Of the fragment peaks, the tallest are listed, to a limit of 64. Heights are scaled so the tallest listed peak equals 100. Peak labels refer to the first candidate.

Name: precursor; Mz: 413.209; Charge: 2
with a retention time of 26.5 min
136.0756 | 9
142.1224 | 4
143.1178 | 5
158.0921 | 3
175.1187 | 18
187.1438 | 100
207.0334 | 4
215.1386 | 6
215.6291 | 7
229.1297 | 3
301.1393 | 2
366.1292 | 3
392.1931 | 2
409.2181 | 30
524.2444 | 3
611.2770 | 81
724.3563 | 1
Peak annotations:
mz,ion
136.0756,immonium Y
158.0921,y1-NH3
175.1187,y1
187.1438,a2
215.1386,b2
229.1297,y2-NH3
366.1292,int. SDY
392.1931,y3-NH3
409.2181,y3
524.2444,y4
611.2770,y5
724.3563,y6
Proposed peptides:
  TISDYAR [near certain]
PTMs: none | Theoretical neutral mass: 824.4028 Da | Backbone bonds with an ion: 5 of 6 | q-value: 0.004 | Precursor neutral mass: 824.403 Da | Residues whose order the peaks leave open: Y5-A6

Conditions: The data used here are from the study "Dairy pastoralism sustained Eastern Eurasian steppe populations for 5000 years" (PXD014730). Proteins were cut into peptides with trypsin. The experiment used Q Exactive as its mass spectrometer.